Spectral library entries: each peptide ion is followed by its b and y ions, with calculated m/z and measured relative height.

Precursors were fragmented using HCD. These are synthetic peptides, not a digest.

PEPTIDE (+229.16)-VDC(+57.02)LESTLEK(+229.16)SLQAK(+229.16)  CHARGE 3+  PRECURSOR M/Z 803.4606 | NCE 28
329.2386 387 b1
376.2757 677 y1
444.2656 999 b2
447.3128 419 y2
566.8763 870 y6²⁺
575.3714 387 y3
604.2962 97 b3
631.3976 258 y7²⁺
687.9397 129 y8²⁺
688.4555 322 y4
738.4635 161 y9²⁺
775.4875 387 y5
781.9796 677 y10²⁺
817.4472 741 b10²⁺
860.9632 290 b11²⁺
903.0428 129 y12²⁺
917.5052 419 b12²⁺
981.5345 290 b13²⁺
983.0582 935 y13²⁺
1017.0531 193 b14²⁺
1040.5717 387 y14²⁺
1276.6293 97 b9

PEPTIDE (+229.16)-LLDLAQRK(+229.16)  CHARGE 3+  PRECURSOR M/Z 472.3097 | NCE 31
330.7213 10 y3²⁺
343.2543 50 b1
366.2399 20 y4²⁺
376.2757 90 y1
422.7820 999 y5²⁺
456.3383 40 b2
480.2954 20 y6²⁺
520.3267 30 b7²⁺
536.8375 50 y7²⁺
571.3653 619 b3
684.4493 130 b4
755.4865 70 b5
883.5450 10 b6

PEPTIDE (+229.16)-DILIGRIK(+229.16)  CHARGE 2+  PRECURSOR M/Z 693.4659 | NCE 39
345.1971 759 b1
351.7448 30 y4²⁺
376.2757 380 y1
408.2869 30 y5²⁺
449.2896 120 b6²⁺
458.2812 430 b2
464.8289 60 y6²⁺
489.3598 190 y2
505.8316 10 b7²⁺
521.3709 999 y7²⁺
571.3653 430 b3
645.4609 20 y3
684.4493 330 b4
702.4824 150 y4
741.4708 60 b5
815.5665 110 y5
897.5719 70 b6
928.6505 140 y6
1010.6560 20 b7
1041.7346 240 y7

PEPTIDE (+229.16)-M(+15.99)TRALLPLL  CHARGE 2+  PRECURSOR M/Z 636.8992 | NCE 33
132.1019 40 y1
245.1860 130 y2
342.2387 999 y3
353.1994 40 b4²⁺
377.2056 40 b1
409.7414 120 b5²⁺
455.3228 80 y4
466.2834 470 b6²⁺
478.2533 10 b2
514.8098 390 b7²⁺
571.3519 669 b8²⁺
634.3544 20 b3
795.5451 210 y7
818.4756 30 b5
896.5928 50 y8
931.5596 220 b6
1141.6964 10 b8

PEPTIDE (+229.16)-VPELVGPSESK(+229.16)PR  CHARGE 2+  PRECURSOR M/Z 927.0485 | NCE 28
329.2386 999 b1
555.3340 77 b3
668.4180 77 b4
716.4617 77 y4
762.9328 615 y12²⁺
767.4865 154 b5
1086.6105 230 y8
1298.7629 77 y10
1524.8583 692 y12

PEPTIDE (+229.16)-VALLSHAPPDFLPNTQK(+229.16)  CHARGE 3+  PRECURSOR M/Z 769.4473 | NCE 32
329.2386 30 b1
376.2757 100 y1
400.2757 50 b2
408.7425 120 y5²⁺
425.7710 220 b6²⁺
461.2896 240 b7²⁺
465.2845 20 y6²⁺
504.3343 60 y2
509.8160 50 b8²⁺
513.3598 120 b3
605.3820 90 y3
615.8558 120 b10²⁺
626.4438 180 b4
644.8586 40 y9²⁺
689.3900 130 b11²⁺
693.3849 999 y10²⁺
713.4759 350 b5
719.4249 60 y4
728.9035 20 y11²⁺
745.9321 110 b12²⁺
816.4777 809 y5
850.5348 270 b6
921.5719 400 b7
929.5618 70 y6
1076.6301 70 y7
1191.6571 20 y8
1288.7098 80 y9
1385.7626 80 y10
1490.8568 10 b12